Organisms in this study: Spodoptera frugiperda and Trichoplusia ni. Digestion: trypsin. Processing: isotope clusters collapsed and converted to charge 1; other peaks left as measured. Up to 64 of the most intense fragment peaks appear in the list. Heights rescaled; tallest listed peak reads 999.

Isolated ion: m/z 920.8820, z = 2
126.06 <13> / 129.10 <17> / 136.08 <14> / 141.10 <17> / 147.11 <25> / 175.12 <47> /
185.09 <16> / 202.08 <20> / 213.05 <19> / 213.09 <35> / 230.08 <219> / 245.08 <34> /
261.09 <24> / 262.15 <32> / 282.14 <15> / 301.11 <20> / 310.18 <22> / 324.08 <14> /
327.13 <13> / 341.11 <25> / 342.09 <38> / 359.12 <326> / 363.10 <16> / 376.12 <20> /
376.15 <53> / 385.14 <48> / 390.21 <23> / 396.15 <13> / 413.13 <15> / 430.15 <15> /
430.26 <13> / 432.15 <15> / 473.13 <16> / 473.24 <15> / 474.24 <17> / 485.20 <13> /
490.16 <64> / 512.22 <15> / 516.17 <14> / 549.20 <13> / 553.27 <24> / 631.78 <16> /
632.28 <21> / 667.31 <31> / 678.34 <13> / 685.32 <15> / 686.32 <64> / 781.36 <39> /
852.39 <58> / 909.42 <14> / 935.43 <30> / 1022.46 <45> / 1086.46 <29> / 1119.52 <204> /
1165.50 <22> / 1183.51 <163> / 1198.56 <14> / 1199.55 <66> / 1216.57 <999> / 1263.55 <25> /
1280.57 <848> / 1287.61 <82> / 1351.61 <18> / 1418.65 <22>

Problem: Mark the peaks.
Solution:
y1	175.12
y2	262.15
y3	390.21
y4	553.27
y5	667.31
y6	781.36
y7	852.39
y9	1086.46
y10	1183.51
y11	1280.57
y12	1351.61
b2	230.08
b3	359.12
b4	490.16
y8-CH4SO	935.43
y9-CH4SO	1022.46
y10-CH4SO	1119.52
y10-H2O	1165.50
y11-CH4SO	1216.57
y11-NH3	1263.55
y11-H2O 2+	631.78
y11-NH3 2+	632.28
y12-CH4SO	1287.61
y13-CH4SO	1418.65
b2-NH3	213.05
b3-H2O	341.11
b3-NH3	342.09
b4-NH3	473.13
a2	202.08
internal PS	185.09
internal DE	245.08
internal EM	261.09
internal PPS	282.14
internal DEM	376.12
imm(Y)	136.08

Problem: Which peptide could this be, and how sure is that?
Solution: NDEMAPPSM[Oxidation]ANNYQSR
Assignment confidence: 99%
Runners-up: none found

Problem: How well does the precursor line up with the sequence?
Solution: Compared with the calculated m/z (920.8831), the error amounts to -1.2 ppm.

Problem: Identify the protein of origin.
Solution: Pre-mRNA 3'-end-processing factor FIP1 (LOC118262739, A0A9R0CV06, Spodoptera frugiperda), residues 236 to 251; it is shared, with other genes numbering 1.